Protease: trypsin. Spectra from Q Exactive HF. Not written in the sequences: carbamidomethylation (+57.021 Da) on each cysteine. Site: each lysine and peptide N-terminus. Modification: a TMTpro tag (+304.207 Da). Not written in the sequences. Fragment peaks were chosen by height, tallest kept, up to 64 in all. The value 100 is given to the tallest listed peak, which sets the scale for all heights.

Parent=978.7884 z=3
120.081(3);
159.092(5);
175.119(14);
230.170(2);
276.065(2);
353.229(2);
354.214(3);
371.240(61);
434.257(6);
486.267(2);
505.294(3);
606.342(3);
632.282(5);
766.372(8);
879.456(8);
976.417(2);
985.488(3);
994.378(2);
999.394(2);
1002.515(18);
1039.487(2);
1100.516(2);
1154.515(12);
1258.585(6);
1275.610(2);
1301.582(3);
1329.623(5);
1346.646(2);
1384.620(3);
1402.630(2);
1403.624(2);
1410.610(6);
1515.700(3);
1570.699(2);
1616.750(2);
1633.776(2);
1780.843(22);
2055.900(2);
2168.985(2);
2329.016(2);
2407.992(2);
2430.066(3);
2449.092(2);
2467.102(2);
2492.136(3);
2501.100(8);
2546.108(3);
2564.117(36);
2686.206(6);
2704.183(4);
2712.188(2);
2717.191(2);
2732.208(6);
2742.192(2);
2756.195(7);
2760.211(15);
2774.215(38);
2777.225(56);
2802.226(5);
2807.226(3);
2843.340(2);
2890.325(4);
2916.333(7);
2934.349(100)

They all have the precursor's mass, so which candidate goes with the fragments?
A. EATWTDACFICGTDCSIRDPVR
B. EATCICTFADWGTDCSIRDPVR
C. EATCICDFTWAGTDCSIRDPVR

EATCICDFTWAGTDCSIRDPVR, choice C. Ion types: b and y; matched: 14 for A, 19 for B and 24 for C.

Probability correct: 0.99
Annotation: 175.119: y1; 371.240: y3; 486.267: y4; 1002.515: y8; 1275.610: y11; 1346.646: y12; 1633.776: y14; 1780.843: y15; 2055.900: y17; 2168.985: y18; 2329.016: y19; 2430.066: y20; 2501.100: y21; 434.257: b1; 505.294: b2; 606.342: b3; 766.372: b4; 879.456: b5; 1039.487: b6; 1154.515: b7; 1301.582: b8; 1402.630: b9; 2449.092: b18; 2564.117: b19; 353.229: y3-H2O; 354.214: y3-NH3; 985.488: y8-NH3; 1100.516: y9-NH3; 1258.585: y11-NH3; 1329.623: y12-NH3; 1515.700: y13-NH3; 1616.750: y14-NH3; 1384.620: b9-H2O; 1570.699: b10-H2O; 2546.108: b19-H2O; 2934.349: p; 276.065: internal CD; 120.081: immonium F; 159.092: immonium W; 1403.624: b9 isotope